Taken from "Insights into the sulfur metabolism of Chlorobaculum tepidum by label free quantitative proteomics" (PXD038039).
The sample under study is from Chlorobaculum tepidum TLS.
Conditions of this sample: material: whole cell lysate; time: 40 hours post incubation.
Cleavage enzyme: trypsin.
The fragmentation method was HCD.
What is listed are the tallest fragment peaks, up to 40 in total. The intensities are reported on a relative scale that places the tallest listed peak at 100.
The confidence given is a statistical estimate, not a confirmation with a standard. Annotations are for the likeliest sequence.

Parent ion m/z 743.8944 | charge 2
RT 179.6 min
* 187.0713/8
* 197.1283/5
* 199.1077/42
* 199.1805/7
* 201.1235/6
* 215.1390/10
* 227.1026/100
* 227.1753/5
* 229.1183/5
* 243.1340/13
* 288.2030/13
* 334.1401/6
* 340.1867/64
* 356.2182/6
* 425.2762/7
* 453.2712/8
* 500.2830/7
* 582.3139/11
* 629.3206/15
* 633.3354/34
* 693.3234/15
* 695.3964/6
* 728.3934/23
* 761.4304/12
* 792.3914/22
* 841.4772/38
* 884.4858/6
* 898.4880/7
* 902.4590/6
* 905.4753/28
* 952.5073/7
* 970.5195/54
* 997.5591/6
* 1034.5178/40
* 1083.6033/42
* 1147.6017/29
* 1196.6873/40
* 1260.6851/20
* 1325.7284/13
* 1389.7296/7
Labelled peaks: 288.2030 (y(2)), 693.3234 (y(5)), 792.3914 (y(6)), 905.4753 (y(7)), 1034.5178 (y(8)), 1147.6017 (y(9)), 1260.6851 (y(10)), 1389.7296 (y(11)), 227.1026 (b(2)), 340.1867 (b(3)), 453.2712 (b(4)), 582.3139 (b(5)), 695.3964 (b(6)), 500.2830 (y(4)-CH4SO), 629.3206 (y(5)-CH4SO), 728.3934 (y(6)-CH4SO), 841.4772 (y(7)-CH4SO), 970.5195 (y(8)-CH4SO), 1083.6033 (y(9)-CH4SO), 1196.6873 (y(10)-CH4SO), 1325.7284 (y(11)-CH4SO), 199.1077 (a(2)), 425.2762 (a(4)), 199.1805 (int(LL-CO)), 201.1235 (int(VE-CO)), 215.1390 (int(EL-CO)), 227.1753 (int(LL)), 229.1183 (int(VE)), 243.1340 (int(EL)), 356.2182 (int(ELL))
ID: PELLELVEM[Oxidation]ELR (prob. 0.99)
Chemical formula: C65H111N15O22S
Calculated mass: 1485.7749 Da
Precursor error: -0.4 ppm
Intensity explained: 88%
Backbone bonds with an ion: 8 of 11
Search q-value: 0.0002
Species: Chlorobaculum tepidum
Observed mass: 1485.774 Da
Cleavage: one end was not made by the enzyme
Order not fixed by the main ion series: E8-E10, L11-R12